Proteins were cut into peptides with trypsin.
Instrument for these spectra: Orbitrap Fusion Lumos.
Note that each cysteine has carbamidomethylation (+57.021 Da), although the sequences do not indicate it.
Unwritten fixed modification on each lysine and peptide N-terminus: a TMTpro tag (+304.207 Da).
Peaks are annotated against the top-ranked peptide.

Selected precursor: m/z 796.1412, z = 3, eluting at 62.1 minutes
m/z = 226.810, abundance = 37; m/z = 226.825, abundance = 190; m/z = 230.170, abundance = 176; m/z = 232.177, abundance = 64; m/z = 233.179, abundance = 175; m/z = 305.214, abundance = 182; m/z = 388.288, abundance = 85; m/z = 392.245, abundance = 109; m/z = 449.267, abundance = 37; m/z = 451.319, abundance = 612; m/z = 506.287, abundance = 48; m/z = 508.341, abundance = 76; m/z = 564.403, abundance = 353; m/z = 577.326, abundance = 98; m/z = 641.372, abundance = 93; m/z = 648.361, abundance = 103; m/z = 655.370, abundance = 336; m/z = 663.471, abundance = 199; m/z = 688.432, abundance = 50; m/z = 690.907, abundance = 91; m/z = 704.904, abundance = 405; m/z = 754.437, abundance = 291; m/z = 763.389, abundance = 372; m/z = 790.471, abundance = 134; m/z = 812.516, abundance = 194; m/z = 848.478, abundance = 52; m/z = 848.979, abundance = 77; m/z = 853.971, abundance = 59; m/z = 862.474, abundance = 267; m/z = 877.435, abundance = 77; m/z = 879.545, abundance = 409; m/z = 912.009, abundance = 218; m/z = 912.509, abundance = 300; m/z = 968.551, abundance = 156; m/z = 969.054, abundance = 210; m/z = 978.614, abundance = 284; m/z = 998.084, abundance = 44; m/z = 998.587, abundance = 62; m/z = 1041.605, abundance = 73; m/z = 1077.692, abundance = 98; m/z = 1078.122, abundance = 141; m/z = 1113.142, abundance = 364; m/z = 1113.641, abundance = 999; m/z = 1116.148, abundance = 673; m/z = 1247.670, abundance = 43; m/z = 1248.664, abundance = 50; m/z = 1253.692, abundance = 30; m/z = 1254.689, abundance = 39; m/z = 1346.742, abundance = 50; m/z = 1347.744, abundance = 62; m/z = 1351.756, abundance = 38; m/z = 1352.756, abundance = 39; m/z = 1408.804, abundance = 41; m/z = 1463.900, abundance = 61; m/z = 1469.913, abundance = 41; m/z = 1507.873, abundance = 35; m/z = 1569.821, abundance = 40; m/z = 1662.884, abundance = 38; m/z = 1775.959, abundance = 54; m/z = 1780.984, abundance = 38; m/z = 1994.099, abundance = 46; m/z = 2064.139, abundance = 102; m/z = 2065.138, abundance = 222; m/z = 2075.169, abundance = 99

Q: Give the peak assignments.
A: intact tag 305.214, b1 392.245, b2 449.267, y1 451.319, b3 506.287, y2 564.403, b4 577.326, b5 648.361, b8(2+) 655.370, y3 663.471, b9(2+) 704.904, b10(2+) 754.437, b6 763.389, precursor-NH3(3+) 790.471, y9(2+) 812.516, b12(2+) 862.474, b7 877.435, y5 879.545, b13(2+) 912.009, b13(2+) 13C 912.509, b14(2+) 968.551, b14(2+) 13C 969.054, y6 978.614, y14(2+) 998.084, y14(2+) 13C 998.587, b9 1408.804, b10 1507.873

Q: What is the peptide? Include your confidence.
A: SGGAADNKVVSEVIK, probability 99%

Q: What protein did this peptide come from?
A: Glutamyl-tRNA amidotransferase (Bd0240, Q6MR59), residues 130 to 144.

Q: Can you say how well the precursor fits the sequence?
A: Calculation gives m/z 796.1422, hence an error of -1.3 ppm.

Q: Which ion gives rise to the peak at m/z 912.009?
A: m/z 912.009, ion b13(2+), the first 13 residues (SGGAADNKVVSEV), charge 2+.